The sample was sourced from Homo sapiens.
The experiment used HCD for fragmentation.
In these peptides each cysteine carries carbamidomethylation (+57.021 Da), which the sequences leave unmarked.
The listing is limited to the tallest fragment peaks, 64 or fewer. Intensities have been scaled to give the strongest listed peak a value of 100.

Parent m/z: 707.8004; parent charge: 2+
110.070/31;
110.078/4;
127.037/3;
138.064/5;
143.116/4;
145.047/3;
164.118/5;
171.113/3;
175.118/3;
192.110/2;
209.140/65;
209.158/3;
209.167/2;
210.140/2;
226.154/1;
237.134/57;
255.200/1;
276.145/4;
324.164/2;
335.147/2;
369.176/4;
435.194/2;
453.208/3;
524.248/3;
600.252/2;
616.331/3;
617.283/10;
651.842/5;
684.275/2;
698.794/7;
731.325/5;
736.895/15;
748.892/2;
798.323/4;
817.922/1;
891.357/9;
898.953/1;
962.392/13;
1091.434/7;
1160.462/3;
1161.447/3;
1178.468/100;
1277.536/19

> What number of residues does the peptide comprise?
The peptide is 12 residues long.

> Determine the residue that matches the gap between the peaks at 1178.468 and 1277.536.
It works out to 99.068, which fits valine (V) (residue mass 99.068).

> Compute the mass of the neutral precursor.
Neutral mass: 1413.586 Da; formula: (m/z − 1.00728) × 2.

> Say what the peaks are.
[(175.118, "y_1 +R"), (335.147, "y_2 +C"), (617.283, "y_5 +PNA"), (731.325, "y_6 +N"), (891.357, "y_7 +C"), (962.392, "y_8 +A"), (1091.434, "y_9 +E"), (1178.468, "y_10 +S"), (1277.536, "y_11 +V"), (237.134, "b_2 +HV"), (324.164, "b_3 +S"), (453.208, "b_4 +E"), (524.248, "b_5 +A"), (684.275, "b_6 +C"), (798.323, "b_7 +N"), (600.252, "y_5-17"), (1160.462, "y_10-18"), (1161.447, "y_10-17"), (435.194, "b_4-18"), (209.140, "a_2"), (698.794, "p-18^2"), (110.070, "Imm-H")]

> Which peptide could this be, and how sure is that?
HVSEACNPNACR (99%)

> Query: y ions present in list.
y1, y2, y5, y6, y7, y8, y9, y10 and y11.